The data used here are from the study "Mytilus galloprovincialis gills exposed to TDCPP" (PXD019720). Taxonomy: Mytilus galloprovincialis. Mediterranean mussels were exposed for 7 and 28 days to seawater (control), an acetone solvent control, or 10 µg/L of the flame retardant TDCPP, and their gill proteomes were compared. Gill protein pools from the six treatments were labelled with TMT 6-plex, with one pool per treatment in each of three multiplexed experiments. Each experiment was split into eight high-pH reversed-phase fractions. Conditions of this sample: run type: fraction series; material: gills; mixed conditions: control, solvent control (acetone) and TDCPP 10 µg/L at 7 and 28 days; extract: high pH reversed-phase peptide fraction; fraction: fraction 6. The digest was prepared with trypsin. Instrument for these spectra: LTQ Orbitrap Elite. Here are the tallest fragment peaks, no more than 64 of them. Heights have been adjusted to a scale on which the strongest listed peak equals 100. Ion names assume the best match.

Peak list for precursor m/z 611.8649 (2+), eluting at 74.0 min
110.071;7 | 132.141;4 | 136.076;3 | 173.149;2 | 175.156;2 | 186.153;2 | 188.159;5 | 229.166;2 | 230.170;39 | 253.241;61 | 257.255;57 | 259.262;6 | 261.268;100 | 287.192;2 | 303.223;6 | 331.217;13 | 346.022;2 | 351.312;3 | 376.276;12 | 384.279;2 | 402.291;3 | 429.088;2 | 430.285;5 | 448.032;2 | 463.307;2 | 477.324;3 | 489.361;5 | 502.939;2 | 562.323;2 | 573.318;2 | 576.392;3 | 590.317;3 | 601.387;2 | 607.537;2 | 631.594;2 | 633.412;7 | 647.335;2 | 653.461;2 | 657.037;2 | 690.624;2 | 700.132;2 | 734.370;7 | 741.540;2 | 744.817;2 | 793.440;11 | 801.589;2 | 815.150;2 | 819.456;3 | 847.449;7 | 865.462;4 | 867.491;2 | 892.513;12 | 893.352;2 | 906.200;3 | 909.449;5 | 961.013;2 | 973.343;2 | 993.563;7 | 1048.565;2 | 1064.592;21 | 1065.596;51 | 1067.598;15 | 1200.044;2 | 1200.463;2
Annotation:
mz,ion
376.276,y1 +K(tmt)
489.361,y2 +L
576.392,y3 +S
633.412,y4 +G
793.440,y5 +C(cam)
892.513,y6 +V
331.217,b1 +(tmt)-T
430.285,b2 +V
590.317,b3 +C(cam)
647.335,b4 +G
734.370,b5 +S
847.449,b6 +L
303.223,a1
402.291,a2
562.323,a3
819.456,a6
230.170,intact tag
Interpretation: (tmt)-TVC(cam)GSLK(tmt) (0.99)
PTMs: a TMT 6/10/11-plex tag on the N-terminus, carbamidomethylation on C3 and a TMT 6/10/11-plex tag on K7; Molecular formula: C47[13C]8H97N11[15N]2O15S; Precursor mass error: -0.4 ppm; Share of listed intensity explained: 25%; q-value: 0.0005; Neutral mass: 1221.715 Da